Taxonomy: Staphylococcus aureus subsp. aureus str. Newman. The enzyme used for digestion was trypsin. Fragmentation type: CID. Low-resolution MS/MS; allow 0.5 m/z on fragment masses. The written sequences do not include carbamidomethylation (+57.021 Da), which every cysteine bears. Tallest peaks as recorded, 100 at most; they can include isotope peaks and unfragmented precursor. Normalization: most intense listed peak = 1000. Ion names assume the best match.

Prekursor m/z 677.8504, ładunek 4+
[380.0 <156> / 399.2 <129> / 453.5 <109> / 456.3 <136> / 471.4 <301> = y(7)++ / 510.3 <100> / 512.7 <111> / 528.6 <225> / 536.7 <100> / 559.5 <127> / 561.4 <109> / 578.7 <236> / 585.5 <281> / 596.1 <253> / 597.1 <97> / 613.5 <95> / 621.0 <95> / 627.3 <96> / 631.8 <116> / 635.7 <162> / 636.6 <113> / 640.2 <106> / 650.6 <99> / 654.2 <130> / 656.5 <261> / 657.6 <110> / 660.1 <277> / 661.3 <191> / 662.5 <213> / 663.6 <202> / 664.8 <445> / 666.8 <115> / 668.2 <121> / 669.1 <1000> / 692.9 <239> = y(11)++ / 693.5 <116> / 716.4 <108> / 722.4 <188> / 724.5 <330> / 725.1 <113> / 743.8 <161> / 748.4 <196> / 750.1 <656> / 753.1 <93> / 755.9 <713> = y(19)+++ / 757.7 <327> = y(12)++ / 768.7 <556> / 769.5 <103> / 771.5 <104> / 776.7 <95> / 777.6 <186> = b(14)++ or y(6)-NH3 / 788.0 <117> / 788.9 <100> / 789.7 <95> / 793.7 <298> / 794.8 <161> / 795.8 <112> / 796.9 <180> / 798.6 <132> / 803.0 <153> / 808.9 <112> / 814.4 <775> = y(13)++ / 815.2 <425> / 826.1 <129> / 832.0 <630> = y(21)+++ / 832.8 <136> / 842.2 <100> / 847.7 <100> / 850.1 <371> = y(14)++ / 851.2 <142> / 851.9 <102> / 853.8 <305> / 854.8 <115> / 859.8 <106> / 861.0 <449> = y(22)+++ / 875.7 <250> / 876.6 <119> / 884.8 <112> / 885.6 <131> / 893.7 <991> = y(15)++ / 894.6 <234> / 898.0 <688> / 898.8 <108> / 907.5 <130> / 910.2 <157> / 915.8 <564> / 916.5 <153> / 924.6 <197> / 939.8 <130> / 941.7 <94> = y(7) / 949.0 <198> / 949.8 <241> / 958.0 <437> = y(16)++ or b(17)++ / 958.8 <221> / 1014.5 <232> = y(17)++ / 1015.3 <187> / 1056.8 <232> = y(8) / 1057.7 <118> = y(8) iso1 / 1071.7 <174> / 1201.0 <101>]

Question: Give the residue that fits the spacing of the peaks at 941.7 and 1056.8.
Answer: Difference 115.1, in line with aspartate (D) (residue mass 115.0).

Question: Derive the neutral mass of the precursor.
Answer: Neutral mass = 4 × (m/z − 1.00728) = 2707.372 Da.

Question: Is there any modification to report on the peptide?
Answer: Yes, record a heavy SILAC label on K6, a heavy SILAC label on K22 and a heavy SILAC label on K23.

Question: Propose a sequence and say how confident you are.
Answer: QSDITK[+8.0142]IESANENDVDFYNLLK[+8.0142]K[+8.0142] [99%]